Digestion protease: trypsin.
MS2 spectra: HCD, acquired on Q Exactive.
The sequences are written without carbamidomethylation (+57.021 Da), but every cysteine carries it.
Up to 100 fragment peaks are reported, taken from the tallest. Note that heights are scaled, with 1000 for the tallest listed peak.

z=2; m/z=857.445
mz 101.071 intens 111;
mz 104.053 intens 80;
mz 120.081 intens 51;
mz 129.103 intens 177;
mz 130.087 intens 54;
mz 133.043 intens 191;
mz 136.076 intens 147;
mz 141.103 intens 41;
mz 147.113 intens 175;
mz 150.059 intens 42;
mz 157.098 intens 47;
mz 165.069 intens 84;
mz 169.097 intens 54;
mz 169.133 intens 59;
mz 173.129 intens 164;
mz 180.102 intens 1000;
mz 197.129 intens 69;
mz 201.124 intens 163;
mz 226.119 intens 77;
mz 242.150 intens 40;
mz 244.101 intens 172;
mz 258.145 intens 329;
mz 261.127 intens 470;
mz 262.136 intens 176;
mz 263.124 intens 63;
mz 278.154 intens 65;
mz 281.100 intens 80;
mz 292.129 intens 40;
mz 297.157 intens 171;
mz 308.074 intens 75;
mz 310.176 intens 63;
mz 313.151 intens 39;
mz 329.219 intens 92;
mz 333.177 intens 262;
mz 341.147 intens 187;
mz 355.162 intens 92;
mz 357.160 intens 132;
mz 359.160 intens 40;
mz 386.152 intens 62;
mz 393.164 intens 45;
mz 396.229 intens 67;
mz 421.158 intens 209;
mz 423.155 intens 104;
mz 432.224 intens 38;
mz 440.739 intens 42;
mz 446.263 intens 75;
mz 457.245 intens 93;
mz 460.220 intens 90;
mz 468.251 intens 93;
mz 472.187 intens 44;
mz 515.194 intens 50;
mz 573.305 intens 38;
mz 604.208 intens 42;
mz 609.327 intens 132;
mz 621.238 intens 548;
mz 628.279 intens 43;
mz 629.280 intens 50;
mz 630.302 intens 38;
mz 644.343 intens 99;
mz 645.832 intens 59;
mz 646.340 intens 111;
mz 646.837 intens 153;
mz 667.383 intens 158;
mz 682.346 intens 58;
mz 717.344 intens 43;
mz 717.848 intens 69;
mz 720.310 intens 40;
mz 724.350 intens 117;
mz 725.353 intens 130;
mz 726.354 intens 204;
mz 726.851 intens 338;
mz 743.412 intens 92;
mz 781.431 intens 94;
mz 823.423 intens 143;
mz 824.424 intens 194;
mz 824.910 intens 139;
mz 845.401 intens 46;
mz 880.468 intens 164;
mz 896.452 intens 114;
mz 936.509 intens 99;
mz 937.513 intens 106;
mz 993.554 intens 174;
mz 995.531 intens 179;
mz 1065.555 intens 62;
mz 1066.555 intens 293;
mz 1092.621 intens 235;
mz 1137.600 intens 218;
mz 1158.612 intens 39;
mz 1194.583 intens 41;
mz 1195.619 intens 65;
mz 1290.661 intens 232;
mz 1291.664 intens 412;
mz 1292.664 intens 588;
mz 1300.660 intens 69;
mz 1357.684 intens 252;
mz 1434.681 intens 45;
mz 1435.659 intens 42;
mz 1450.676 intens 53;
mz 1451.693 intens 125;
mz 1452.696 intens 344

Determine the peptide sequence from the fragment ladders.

Charge 2+ and m/z 857.445 put the neutral mass of the precursor at 1712.875 Da.

Series: y; read from: C-terminus; start: water plus a proton (19.018):
y1 147.113: +128.095 = K
y2 310.176: +163.063 = Y
y3 457.245: +147.069 = F
y5 667.383: +210.138 = a gap, perhaps L/I + P
y6 781.431: +114.048 = N
y7 896.452: +115.021 = D
y8 995.531: +99.079 = V
y9 1066.555: +71.024 = A
y10 1137.600: +71.045 = A
y11 1300.660: +163.060 = Y
y12 1357.684: +57.024 = G
Delta mass, final y ion to intact peptide (MH+): 356.20 = an unresolved gap

Starting from a proton (1.007), the b series reads from the N-terminus:
b2 201.124: +200.117 = a gap, perhaps L/I + S, or T + V
b3 258.145: +57.021 = G

Joining the ladders at b 258.145 and y 1357.684: 99.06 = V

The steps fix [200.117 Da]GVGYAAVDN[210.138 Da]FYK, where a mass stands for residues that they leave open.

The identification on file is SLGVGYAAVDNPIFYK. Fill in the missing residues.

Gap 200.117 -> SL (200.116)
Gap 210.138 -> PI (210.137)
Peptide mass: 1712.877 Da (calculated).

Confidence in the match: near certain
Explained peaks:
120.08 → F immonium
129.10 → y1-H2O
130.09 → y1-NH3
136.08 → Y immonium
147.11 → y1
173.13 → a2
201.12 → b2
258.15 → b3
310.18 → y2
396.23 → b5-H2O
457.25 → y3
667.38 → y5
781.43 → y6
896.45 → y7
995.53 → y8
1066.56 → y9
1137.60 → y10
1300.66 → y11
1357.68 → y12